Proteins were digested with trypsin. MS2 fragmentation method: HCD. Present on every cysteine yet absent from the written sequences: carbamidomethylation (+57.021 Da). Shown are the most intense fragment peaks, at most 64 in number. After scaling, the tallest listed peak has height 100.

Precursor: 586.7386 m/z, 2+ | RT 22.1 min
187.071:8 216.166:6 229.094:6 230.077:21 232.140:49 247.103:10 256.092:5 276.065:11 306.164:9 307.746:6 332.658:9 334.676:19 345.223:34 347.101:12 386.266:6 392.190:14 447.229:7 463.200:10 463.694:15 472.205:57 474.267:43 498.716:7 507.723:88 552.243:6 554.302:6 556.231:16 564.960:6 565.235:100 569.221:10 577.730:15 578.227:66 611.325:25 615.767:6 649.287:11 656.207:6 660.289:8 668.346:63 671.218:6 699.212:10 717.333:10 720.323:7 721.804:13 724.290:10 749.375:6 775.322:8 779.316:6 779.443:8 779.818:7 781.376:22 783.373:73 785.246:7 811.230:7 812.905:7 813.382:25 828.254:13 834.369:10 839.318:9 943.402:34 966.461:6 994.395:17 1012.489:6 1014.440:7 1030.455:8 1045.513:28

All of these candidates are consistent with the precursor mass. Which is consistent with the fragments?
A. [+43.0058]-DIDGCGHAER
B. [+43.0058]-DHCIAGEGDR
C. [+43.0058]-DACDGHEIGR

C, [+43.0058]-DACDGHEIGR.

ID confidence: 99%
Peak assignments: 230.077 b2 | 232.140 y2 | 276.065 internal CD | 306.164 y5^2 | 334.676 y6^2 | 345.223 y3 | 347.101 internal ACD | 392.190 y7^2 | 463.200 y8-18^2 | 463.694 y8-17^2 | 472.205 y8^2 | 474.267 y4 | 498.716 y9-18^2 | 507.723 y9^2 | 577.730 prec-18^2 | 578.227 prec-17^2 | 611.325 y5 | 668.346 y6 | 671.218 a6 | 699.212 b6 | 783.373 y7 | 828.254 b7 | 943.402 y8 | 1014.440 y9